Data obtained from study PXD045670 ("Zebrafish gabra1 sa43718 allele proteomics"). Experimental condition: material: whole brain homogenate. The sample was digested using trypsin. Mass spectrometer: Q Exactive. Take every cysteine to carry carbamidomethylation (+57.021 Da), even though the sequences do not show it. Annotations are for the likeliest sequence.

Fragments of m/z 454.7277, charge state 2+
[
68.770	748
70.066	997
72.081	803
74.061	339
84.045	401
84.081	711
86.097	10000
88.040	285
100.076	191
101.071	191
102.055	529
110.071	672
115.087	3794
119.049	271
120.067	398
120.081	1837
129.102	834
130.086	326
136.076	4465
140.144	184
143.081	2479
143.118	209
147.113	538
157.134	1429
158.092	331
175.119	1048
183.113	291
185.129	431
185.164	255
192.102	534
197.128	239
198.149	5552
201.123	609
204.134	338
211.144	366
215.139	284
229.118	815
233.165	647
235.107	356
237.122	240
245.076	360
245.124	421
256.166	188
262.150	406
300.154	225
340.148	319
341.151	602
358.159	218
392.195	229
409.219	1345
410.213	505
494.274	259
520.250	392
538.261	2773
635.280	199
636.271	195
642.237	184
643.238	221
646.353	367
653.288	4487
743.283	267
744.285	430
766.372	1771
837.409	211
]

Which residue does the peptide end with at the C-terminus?
Arginine [R].

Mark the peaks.
84.045 immonium E-H2O, 86.097 immonium L/I, 88.040 immonium D, 102.055 immonium E, 115.087 a2, 120.081 immonium F, 143.081 b2, 157.134 int. AL-CO, 158.092 y1-NH3, 175.119 y1, 185.129 int. AL, 201.123 int. LD-CO, 229.118 int. LD, 235.107 int. FS, 245.076 int. DE, 245.124 y2-NH3, 256.166 b3, 262.150 y2, 300.154 int. ALD, 340.148 int. LDE-H2O, 358.159 int. LDE, 392.195 y3-NH3, 409.219 y3, 520.250 y4-H2O, 538.261 y4, 635.280 y5-H2O, 653.288 y5, 766.372 y6, 837.409 y7

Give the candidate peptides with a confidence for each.
AALDEFSR - 0.99

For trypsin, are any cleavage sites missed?
No, none.

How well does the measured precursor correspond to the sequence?
Calc. m/z 454.7272, error +1.0 ppm.